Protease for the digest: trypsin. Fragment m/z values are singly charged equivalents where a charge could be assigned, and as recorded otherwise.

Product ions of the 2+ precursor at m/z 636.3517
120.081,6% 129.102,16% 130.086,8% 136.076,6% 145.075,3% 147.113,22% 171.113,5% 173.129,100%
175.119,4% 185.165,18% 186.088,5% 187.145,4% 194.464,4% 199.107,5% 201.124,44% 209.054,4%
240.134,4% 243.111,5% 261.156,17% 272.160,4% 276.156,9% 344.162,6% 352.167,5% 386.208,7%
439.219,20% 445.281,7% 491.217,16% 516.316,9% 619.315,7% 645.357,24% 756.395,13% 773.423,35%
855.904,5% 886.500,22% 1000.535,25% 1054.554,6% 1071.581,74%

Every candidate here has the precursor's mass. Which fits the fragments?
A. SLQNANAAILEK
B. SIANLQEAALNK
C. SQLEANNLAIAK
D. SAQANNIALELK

The answer is B.

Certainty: 99%
Fragment annotation:
- 129.102: y1-H2O
- 130.086: y1-NH3
- 147.113: y1
- 173.129: a2
- 186.088: int AN
- 201.124: b2
- 261.156: y2
- 272.160: b3
- 386.208: b4
- 445.281: y4
- 516.316: y5
- 645.357: y6
- 756.395: b7
- 773.423: y7
- 886.500: y8
- 1000.535: y9
- 1054.554: y10-NH3
- 1071.581: y10